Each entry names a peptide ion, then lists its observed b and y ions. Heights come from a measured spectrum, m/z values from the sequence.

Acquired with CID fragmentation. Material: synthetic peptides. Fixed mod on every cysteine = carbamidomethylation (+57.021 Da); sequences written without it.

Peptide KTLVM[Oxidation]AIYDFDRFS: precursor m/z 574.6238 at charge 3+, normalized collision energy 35
172.1206 1 b3(2+)
205.1133 2 y3(2+)
230.1499 6 b2
253.1183 54 y2
295.1725 45 b5(2+)
330.6911 72 b6(2+)
336.1610 110 y5(2+)
343.2340 15 b3
387.2331 308 b7(2+)
393.6745 115 y6(2+)
409.2194 67 y3
442.3024 84 b4
468.7648 141 b8(2+)
475.2061 298 y7(2+)
524.2463 314 y4
526.2783 390 b9(2+)
531.7482 47 y8(2+)
567.2667 14 y9(2+)
589.3378 56 b5
599.8124 252 b10(2+)
640.7844 46 y10(2+)
657.3259 96 b11(2+)
660.3749 315 b6
671.3148 308 y5
690.3187 13 y11(2+)
735.3765 477 b12(2+)
746.8607 6 y12(2+)
773.4590 420 b7
786.3417 355 y6
797.3845 15 y13(2+)
808.9107 999 b13(2+)
936.5223 78 b8
949.4050 449 y7
1051.5492 68 b9
1062.4891 4 y8
1133.5262 4 y9
1198.6177 1 b10
1313.6447 1 b11

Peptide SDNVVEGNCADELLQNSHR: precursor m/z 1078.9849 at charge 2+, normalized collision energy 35
312.1779 7 y2
317.1092 7 b3
399.2099 56 y3
416.1776 108 b4
513.2528 152 y4
515.2460 97 b5
591.7968 20 y10(2+)
641.3114 281 y5
644.2886 49 b6
671.8121 34 y11(2+)
701.3101 32 b7
754.3954 288 y6
757.3442 237 y13(2+)
815.3530 42 b8
821.8655 138 y14(2+)
867.4796 236 y7
871.3997 324 y15(2+)
920.9340 138 y16(2+)
975.3836 49 b9
977.9554 999 y17(2+)
996.5221 499 y8
1035.4689 50 y18(2+)
1046.4208 45 b10
1111.5491 193 y9
1161.4478 87 b11
1182.5862 107 y10
1290.4902 30 b12
1342.6168 183 y11
1403.5743 83 b13
1456.6598 137 y12
1513.6813 663 y13
1516.6584 92 b14
1642.7238 335 y14
1644.7170 62 b15
1741.7922 124 y15
1758.7599 4 b16
1845.7920 15 b17
1954.9036 5 y17
1982.8508 72 b18

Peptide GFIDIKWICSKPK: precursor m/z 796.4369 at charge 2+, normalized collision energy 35
244.1656 100 y2
318.1812 52 b3
337.6972 2 b6(2+)
372.2605 48 y3
433.2082 346 b4
459.2926 50 y4
487.2789 9 b8(2+)
523.7944 40 y8(2+)
546.2922 282 b5
567.2943 6 b9(2+)
580.3364 287 y9(2+)
610.8102 14 b10(2+)
619.3232 305 y5
637.8499 103 y10(2+)
674.3872 58 b6
694.3920 176 y11(2+)
723.3841 39 b12(2+)
732.4073 613 y6
767.9261 213 y12(2+)
860.4665 171 b7
918.4866 999 y7
973.5505 251 b8
1046.5815 603 y8
1133.5812 109 b9
1159.6656 147 y9
1220.6133 94 b10
1274.6925 156 y10
1348.7083 410 b11
1387.7766 13 y11
1445.7610 6 b12

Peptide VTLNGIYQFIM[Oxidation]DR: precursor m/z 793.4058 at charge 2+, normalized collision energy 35
290.1459 39 y2
314.2074 4 b3
413.1998 2 y6(2+)
428.2504 35 b4
437.1813 194 y3
485.2718 23 b5
494.7315 4 y7(2+)
550.2654 174 y4
551.2735 24 y8(2+)
579.7842 17 y9(2+)
598.3559 94 b6
636.8057 88 y10(2+)
693.3477 297 y11(2+)
697.3338 371 y5
743.8716 96 y12(2+)
761.4192 192 b7
825.3923 287 y6
889.4778 52 b8
988.4557 999 y7
1036.5463 69 b9
1101.5398 95 y8
1149.6302 81 b10
1158.5612 256 y9
1272.6041 120 y10
1296.6656 45 b11
1385.6882 27 y11
1411.6926 31 b12

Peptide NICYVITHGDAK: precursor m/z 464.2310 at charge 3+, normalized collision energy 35
147.1128 50 y1
167.0921 3 y3(2+)
195.6028 6 y4(2+)
218.1499 813 y2
228.1343 999 b2
264.1323 32 y5(2+)
314.6561 83 y6(2+)
333.1768 15 y3
371.1981 312 y7(2+)
388.1649 5 b3
390.1983 62 y4
420.7323 214 y8(2+)
501.2473 61 b8(2+)
527.2573 83 y5
529.7581 10 b9(2+)
551.2283 71 b4
587.2715 950 b10(2+)
628.3049 159 y6
638.8214 276 y11(2+)
650.2966 127 b5
741.3890 164 y7
763.3807 57 b6
840.4574 106 y8
864.4284 14 b7
1003.5208 5 y9

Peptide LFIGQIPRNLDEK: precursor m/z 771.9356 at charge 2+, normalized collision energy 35
261.1598 117 b2
276.1554 186 y2
374.2438 51 b3
391.1823 47 y3
431.2653 19 b4
436.2352 5 y7(2+)
463.2845 4 b8(2+)
492.7773 6 y8(2+)
504.2664 24 y4
520.3060 2 b9(2+)
556.8066 10 y9(2+)
559.3239 120 b5
576.8480 19 b10(2+)
585.3173 208 y10(2+)
618.3093 38 y5
634.3615 23 b11(2+)
641.8593 537 y11(2+)
672.4079 102 b6
698.8828 25 b12(2+)
715.3936 180 y12(2+)
774.4105 5 y6
871.4632 999 y7
925.5618 39 b8
984.5472 217 y8
1039.6047 42 b9
1112.6058 63 y9
1152.6888 147 b10
1169.6273 307 y10
1267.7157 876 b11
1282.7114 106 y11
1396.7583 160 b12
1429.7798 2 y12

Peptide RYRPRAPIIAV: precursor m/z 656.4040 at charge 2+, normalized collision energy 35
189.1234 26 y2
302.2074 67 y3
320.1717 92 b2
365.2170 117 b5(2+)
370.2449 41 y7(2+)
400.7355 104 b6(2+)
415.2915 32 y4
418.7713 33 y8(2+)
449.2619 77 b7(2+)
476.2728 440 b3
496.8218 864 y9(2+)
505.8040 161 b8(2+)
512.3442 158 y5
562.3460 457 b9(2+)
573.3256 47 b4
578.3535 493 y10(2+)
583.3813 408 y6
597.8646 795 b10(2+)
729.4267 137 b5
739.4825 65 y7
800.4638 89 b6
836.5353 999 y8
897.5166 11 b7
992.6364 286 y9
1010.6006 3 b8
1123.6847 17 b9
1155.6997 297 y10
1194.7218 9 b10